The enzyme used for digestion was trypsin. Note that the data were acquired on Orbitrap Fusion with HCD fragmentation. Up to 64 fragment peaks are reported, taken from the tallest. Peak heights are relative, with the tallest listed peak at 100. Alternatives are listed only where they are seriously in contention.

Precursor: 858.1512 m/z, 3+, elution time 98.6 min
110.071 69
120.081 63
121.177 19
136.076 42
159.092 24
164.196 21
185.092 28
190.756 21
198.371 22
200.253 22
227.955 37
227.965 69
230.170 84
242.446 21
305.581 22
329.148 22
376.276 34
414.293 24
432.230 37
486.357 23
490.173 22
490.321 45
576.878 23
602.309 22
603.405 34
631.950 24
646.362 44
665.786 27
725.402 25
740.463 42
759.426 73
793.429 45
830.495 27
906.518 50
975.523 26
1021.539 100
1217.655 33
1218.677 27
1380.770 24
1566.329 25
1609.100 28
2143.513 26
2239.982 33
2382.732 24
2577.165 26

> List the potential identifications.
(tmt)-SDLTFLDLTVQQIEHLNK(tmt) [99%]

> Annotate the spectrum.
110.071 imm(H)
120.081 imm(F)
230.170 tag ion
376.276 y1
432.230 b2
490.321 y2
603.405 y3
646.362 b4
740.463 y4
793.429 b5
906.518 b6
1021.539 b7
1217.655 b9-H2O

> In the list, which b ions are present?
b2, b4, b5, b6 and b7.